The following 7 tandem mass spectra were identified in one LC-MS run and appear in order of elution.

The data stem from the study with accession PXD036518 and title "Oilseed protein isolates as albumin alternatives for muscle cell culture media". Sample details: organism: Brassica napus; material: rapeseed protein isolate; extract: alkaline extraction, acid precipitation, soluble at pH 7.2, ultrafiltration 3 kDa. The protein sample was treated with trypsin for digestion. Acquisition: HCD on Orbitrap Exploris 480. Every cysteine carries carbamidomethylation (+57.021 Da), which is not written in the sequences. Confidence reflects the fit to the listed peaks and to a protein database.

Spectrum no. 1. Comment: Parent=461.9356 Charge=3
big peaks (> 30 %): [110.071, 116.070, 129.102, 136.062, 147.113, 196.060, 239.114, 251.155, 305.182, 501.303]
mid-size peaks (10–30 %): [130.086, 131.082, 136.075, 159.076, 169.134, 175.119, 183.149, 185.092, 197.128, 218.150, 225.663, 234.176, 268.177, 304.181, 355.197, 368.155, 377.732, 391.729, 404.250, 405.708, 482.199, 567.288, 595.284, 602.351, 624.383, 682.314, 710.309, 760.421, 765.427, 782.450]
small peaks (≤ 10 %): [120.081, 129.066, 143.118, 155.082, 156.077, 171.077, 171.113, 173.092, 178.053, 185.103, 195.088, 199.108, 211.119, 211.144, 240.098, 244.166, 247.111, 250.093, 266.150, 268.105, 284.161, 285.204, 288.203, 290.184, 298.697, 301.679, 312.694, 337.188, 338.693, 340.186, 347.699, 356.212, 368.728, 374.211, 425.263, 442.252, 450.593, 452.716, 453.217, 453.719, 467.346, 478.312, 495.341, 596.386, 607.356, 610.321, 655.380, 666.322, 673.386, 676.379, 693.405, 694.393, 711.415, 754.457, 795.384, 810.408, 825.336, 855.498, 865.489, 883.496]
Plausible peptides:
- KRPIESATPVSAK [0.99]
Assignments:
147.11 y1
218.15 y2
305.18 y3
404.25 y4
501.30 y5
251.16 y5^2+
602.35 y6
301.68 y6^2+
673.39 y7
760.42 y8
285.20 b2
495.34 b4
624.38 b5
312.69 b5^2+
711.42 b6
356.21 b6^2+
782.45 b7
391.73 b7^2+
883.50 b8
442.25 b8^2+
129.10 y1-H2O
130.09 y1-NH3
655.38 y7-H2O
268.18 b2-NH3
478.31 b4-NH3
607.36 b5-NH3
304.18 b5-NH3^2+
693.41 b6-H2O
694.39 b6-NH3
347.70 b6-NH3^2+
765.43 b7-NH3
865.49 b8-H2O
467.35 a4
596.39 a5
754.46 a7
266.15 internal PVS-H2O
284.16 internal PVS
340.19 internal PIE
355.20 internal PVSA

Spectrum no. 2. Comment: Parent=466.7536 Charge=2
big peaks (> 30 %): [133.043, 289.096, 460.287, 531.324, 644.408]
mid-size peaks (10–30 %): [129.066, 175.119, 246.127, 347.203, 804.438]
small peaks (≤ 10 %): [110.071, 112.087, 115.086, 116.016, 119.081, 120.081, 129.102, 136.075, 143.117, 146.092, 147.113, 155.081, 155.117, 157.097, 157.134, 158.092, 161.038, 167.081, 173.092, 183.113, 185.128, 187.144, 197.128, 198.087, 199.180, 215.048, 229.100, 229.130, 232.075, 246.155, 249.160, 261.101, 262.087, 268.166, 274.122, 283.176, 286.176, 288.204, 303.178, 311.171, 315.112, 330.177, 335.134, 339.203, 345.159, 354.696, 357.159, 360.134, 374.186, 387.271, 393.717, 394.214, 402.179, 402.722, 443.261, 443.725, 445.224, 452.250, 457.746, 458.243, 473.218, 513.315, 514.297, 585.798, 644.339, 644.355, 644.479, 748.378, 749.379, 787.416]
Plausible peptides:
- GACLALTAR [0.99]
Assignments:
175.12 y1
246.16 y2
347.20 y3
460.29 y4
531.32 y5
644.41 y6
804.44 y7
402.72 y7^2+
129.07 b2
289.10 b3
402.18 b4
473.22 b5
158.09 y1-NH3
229.13 y2-NH3
330.18 y3-NH3
443.26 y4-NH3
513.32 y5-H2O
514.30 y5-NH3
787.42 y7-NH3
393.72 y7-H2O^2+
394.21 y7-NH3^2+
261.10 a3
374.19 a4
445.22 a5
457.75 precursor-H2O^2+
458.24 precursor-NH3^2+
155.08 internal TA-H2O
157.13 internal LA-CO
173.09 internal TA
185.13 internal LA
232.08 internal AC
246.13 internal CL-CO
268.17 internal ALT-H2O
274.12 internal CL
286.18 internal ALT
345.16 internal ACL
112.09 Imm-R-NH3
133.04 Imm-C(cam)

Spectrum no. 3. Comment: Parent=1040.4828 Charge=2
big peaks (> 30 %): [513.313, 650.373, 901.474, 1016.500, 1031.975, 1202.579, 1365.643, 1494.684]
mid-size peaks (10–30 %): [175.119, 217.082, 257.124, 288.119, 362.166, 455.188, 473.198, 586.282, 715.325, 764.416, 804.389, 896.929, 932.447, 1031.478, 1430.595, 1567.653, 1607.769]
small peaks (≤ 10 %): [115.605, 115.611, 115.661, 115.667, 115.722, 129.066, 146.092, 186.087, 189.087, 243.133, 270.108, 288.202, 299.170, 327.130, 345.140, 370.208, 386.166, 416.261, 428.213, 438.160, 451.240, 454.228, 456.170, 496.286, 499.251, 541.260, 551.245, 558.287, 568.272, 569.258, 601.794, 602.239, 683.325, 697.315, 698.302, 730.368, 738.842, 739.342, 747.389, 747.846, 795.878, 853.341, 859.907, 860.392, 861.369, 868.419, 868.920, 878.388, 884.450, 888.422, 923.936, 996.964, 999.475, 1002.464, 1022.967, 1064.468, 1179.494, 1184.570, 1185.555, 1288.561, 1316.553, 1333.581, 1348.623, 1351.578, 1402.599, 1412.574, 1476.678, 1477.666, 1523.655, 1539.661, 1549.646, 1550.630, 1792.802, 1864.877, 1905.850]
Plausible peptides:
- SEAGQIEYWDHNHPQIR [0.99]
Assignments:
175.12 y1
288.20 y2
416.26 y3
513.31 y4
650.37 y5
764.42 y6
901.47 y7
1016.50 y8
1202.58 y9
601.79 y9^2+
1365.64 y10
683.33 y10^2+
1494.68 y11
747.85 y11^2+
1607.77 y12
804.39 y12^2+
868.42 y13^2+
896.93 y14^2+
932.45 y15^2+
996.96 y16^2+
217.08 b2
288.12 b3
345.14 b4
473.20 b5
586.28 b6
715.33 b7
878.39 b8
1064.47 b9
1179.49 b10
1316.55 b11
1430.60 b12
1567.65 b13
1905.85 b16
496.29 y4-NH3
747.39 y6-NH3
884.45 y7-NH3
999.48 y8-NH3
1184.57 y9-H2O
1185.56 y9-NH3
1348.62 y10-NH3
1476.68 y11-H2O
1477.67 y11-NH3
738.84 y11-H2O^2+
795.88 y12-NH3^2+
859.91 y13-NH3^2+
888.42 y14-NH3^2+
923.94 y15-NH3^2+
270.11 b3-H2O
327.13 b4-H2O
455.19 b5-H2O
456.17 b5-NH3
568.27 b6-H2O
569.26 b6-NH3
697.32 b7-H2O
698.30 b7-NH3
861.37 b8-NH3
1412.57 b12-H2O
1549.65 b13-H2O
1550.63 b13-NH3
189.09 a2
558.29 a6
1288.56 a11
1402.60 a12
1539.66 a13
1031.48 precursor-H2O^2+
1031.98 precursor-NH3^2+
129.07 internal AG
186.09 internal GQ
243.13 internal IE
257.12 internal AGQ
299.17 internal GQI
370.21 internal AGQI
386.17 internal EAGQ
428.21 internal GQIE
602.24 internal YWDH
739.34 y11-H2O^2+ iso1
868.92 y13^2+ iso1

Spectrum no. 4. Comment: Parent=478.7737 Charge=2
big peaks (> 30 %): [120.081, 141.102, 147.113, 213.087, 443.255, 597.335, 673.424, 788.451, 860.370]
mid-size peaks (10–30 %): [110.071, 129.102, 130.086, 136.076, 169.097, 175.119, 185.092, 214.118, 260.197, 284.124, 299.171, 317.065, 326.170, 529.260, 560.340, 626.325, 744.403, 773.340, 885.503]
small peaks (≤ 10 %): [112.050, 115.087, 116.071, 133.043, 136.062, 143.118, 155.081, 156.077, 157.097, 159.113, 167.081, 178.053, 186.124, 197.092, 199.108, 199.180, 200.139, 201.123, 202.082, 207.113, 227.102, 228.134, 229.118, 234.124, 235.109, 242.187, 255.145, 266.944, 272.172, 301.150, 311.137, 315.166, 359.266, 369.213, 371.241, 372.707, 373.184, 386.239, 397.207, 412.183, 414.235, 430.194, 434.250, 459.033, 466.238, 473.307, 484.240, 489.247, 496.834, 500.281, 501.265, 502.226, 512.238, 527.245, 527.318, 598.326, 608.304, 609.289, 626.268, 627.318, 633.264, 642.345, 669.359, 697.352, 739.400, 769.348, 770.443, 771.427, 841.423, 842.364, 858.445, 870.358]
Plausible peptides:
- APDLSNVIK [0.99]
Assignments:
147.11 y1
260.20 y2
359.27 y3
473.31 y4
560.34 y5
673.42 y6
788.45 y7
885.50 y8
443.26 y8^2+
169.10 b2
284.12 b3
397.21 b4
484.24 b5
697.35 b7
129.10 y1-H2O
130.09 y1-NH3
242.19 y2-H2O
770.44 y7-H2O
771.43 y7-NH3
434.25 y8-H2O^2+
141.10 a2
369.21 a4
669.36 a7
185.09 internal PD-CO
186.12 internal NV-CO
201.12 internal LS
202.08 internal SN
213.09 internal PD
214.12 internal NV
229.12 internal DL
301.15 internal SNV
315.17 internal LSN
326.17 internal PDL
414.24 internal LSNV
430.19 internal DLSN
527.25 internal PDLSN

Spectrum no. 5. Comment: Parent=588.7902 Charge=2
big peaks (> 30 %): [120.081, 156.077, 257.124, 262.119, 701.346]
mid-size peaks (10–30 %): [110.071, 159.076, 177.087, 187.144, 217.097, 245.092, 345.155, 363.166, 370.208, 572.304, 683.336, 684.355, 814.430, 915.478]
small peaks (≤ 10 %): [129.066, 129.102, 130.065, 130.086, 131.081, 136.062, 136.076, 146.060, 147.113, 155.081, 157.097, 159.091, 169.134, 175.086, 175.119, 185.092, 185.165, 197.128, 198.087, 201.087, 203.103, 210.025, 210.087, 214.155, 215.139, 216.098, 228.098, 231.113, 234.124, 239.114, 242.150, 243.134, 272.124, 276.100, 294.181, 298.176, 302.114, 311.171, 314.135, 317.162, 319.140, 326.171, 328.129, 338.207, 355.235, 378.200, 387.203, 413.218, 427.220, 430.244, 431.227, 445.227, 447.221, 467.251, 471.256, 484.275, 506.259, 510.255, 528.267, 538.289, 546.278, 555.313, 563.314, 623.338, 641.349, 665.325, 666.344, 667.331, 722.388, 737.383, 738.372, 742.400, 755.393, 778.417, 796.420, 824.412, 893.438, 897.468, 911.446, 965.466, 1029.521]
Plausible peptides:
- QLLEAEASSASA [0.90]
Assignments:
177.09 y2
242.15 b2
355.24 b3
484.28 b4
555.31 b5
684.36 b6
755.39 b7
159.08 y2-H2O
338.21 b3-NH3
467.25 b4-NH3
538.29 b5-NH3
666.34 b6-H2O
667.33 b6-NH3
737.38 b7-H2O
738.37 b7-NH3
824.41 b8-H2O
911.45 b9-H2O
214.16 a2

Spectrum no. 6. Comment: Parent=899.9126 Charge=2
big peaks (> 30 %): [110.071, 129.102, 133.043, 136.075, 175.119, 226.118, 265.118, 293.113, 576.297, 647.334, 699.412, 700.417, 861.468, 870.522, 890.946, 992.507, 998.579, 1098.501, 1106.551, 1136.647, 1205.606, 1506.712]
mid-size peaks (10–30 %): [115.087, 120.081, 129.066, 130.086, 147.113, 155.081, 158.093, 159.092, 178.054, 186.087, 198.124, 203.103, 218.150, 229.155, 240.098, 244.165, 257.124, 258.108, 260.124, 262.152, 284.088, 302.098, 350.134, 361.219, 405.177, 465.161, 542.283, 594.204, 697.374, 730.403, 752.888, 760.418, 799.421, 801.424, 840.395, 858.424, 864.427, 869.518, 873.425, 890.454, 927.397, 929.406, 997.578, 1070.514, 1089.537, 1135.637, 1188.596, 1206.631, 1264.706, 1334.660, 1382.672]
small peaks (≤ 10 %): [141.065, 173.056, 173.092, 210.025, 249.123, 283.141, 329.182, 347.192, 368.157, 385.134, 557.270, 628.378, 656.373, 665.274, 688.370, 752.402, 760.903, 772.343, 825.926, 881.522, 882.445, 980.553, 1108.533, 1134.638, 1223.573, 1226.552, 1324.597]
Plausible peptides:
- YEGDEVNMTLATQEAK [0.99]
Assignments:
147.11 y1
218.15 y2
347.19 y3
576.30 y5
647.33 y6
760.42 y7
861.47 y8
992.51 y9
1106.55 y10
1334.66 y12
1506.71 y14
293.11 b2
350.13 b3
465.16 b4
594.20 b5
129.10 y1-H2O
130.09 y1-NH3
329.18 y3-H2O
1188.60 y11-NH3
265.12 a2
284.09 internal EGD-H2O
302.10 internal EGD
136.08 Imm-Y

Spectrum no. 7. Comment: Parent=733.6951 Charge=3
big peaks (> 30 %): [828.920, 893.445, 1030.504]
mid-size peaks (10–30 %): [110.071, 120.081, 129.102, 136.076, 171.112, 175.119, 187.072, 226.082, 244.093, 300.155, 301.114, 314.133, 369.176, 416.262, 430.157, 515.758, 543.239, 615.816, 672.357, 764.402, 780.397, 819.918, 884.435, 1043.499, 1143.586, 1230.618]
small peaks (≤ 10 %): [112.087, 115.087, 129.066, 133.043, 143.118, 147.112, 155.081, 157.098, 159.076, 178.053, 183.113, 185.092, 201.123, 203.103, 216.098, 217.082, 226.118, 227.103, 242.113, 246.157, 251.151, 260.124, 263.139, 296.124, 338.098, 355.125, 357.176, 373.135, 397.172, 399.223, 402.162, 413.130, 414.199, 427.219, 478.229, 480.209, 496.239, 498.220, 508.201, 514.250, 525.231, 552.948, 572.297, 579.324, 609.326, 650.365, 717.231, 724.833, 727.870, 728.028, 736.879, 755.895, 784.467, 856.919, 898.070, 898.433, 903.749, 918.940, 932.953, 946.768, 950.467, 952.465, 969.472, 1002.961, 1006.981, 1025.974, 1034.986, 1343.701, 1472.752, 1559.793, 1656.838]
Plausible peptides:
- IGENEPSELSIHENAYGLAR [0.99]
Assignments:
175.12 y1
246.16 y2
416.26 y4
579.32 y5
650.37 y6
764.40 y7
893.45 y8
1030.50 y9
515.76 y9^2+
1143.59 y10
572.30 y10^2+
1230.62 y11
615.82 y11^2+
1343.70 y12
672.36 y12^2+
1472.75 y13
736.88 y13^2+
1559.79 y14
780.40 y14^2+
1656.84 y15
828.92 y15^2+
950.47 y17^2+
1043.50 y19^2+
171.11 b2
300.16 b3
414.20 b4
543.24 b5
727.87 y13-H2O^2+
819.92 y15-H2O^2+
884.44 y16-H2O^2+
1034.99 y19-NH3^2+
397.17 b4-NH3
525.23 b5-H2O
143.12 a2
728.03 precursor-NH3^3+
157.10 internal PS-CO
159.08 internal GE-CO
183.11 internal LS-H2O
185.09 internal PS
187.07 internal GE
201.12 internal LS
216.10 internal EN-CO
217.08 internal SE
226.08 internal EN-H2O
227.10 internal EP
244.09 internal EN
251.15 internal IH
296.12 internal EPS-H2O
301.11 internal GEN
314.13 internal EPS
355.13 internal ENE-H2O
373.14 internal ENE
427.22 internal PSEL
430.16 internal GENE
514.25 internal PSELS
110.07 Imm-H
112.09 Imm-R-NH3
136.08 Imm-Y